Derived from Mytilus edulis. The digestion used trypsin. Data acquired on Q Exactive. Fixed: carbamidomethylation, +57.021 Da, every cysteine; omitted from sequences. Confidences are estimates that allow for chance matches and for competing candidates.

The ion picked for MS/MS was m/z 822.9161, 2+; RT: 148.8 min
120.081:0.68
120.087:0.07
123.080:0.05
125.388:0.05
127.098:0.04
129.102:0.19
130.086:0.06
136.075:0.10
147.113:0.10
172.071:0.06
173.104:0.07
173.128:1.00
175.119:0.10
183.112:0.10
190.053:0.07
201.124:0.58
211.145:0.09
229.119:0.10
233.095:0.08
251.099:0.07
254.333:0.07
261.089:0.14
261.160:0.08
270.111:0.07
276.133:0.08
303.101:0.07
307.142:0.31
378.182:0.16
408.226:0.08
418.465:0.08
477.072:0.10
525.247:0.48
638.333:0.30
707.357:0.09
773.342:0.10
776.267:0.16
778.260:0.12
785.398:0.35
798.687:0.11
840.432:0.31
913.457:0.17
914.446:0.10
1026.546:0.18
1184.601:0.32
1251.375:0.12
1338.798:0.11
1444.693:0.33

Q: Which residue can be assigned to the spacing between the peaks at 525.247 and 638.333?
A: Gap: 113.086 | Match: leucine or isoleucine (L/I) | Residue mass: 113.084

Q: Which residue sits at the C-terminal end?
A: K (lysine).

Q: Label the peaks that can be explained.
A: 173.128 a2; 120.081 imm. F; 201.124 b2; 525.247 y4; 785.398 y6; 1444.693 y12; 1184.601 y10; 307.142 y2; 638.333 y5; 129.102 y1-H2O; 1026.546 y8; 913.457 y7; 378.182 y3; 261.089 internal-ME; 147.113 y1; 183.112 b2-H2O; 408.226 internal-FLF; 261.160 internal-FL; 233.095 internal-ME-CO; 276.133 internal-QF; 130.086 y1-NH3

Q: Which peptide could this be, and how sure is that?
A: {"TVMESALQFLFACK": 0.90}

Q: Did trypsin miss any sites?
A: None were missed.

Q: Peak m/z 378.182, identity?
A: m/z 378.182 is due to y3, that is, the last 3 residues (ACK), charge 1+.

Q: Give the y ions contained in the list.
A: y1, y2, y3, y4, y5, y6, y7, y8, y10 and y12.

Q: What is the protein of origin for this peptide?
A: TLN (MEDL_3170, A0A8S3PY79), residues 152 to 165.